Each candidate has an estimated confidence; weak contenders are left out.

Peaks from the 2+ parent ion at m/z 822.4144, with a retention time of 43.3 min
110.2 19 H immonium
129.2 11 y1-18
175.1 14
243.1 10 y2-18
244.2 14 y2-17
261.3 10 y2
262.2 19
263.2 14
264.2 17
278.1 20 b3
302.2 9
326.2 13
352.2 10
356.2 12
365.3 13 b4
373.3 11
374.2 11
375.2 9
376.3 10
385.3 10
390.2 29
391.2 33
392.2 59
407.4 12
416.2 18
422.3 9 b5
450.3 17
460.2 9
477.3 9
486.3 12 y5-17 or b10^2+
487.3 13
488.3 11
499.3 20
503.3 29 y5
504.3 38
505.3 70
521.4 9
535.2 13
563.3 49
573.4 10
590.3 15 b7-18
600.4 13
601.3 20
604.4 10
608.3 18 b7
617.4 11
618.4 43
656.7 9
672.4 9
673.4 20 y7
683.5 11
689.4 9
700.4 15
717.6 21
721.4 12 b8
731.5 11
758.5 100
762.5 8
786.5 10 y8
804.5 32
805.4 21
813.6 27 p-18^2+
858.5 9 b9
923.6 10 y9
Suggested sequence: (+26.02)-GGHSGGEIHLGLGNANK
How sure: 85%
PTMs: an acetaldehyde adduct on the N-terminus | Error: -2.0 ppm

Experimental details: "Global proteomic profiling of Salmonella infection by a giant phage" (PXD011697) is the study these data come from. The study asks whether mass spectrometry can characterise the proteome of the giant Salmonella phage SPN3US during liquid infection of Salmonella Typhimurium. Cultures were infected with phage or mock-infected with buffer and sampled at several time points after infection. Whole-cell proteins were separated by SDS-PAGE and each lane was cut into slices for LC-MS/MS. Digestion of the proteins employed trypsin. Tandem mass spectra were obtained on Orbitrap Fusion Lumos. Fragment m/z values are accurate only to about 0.5.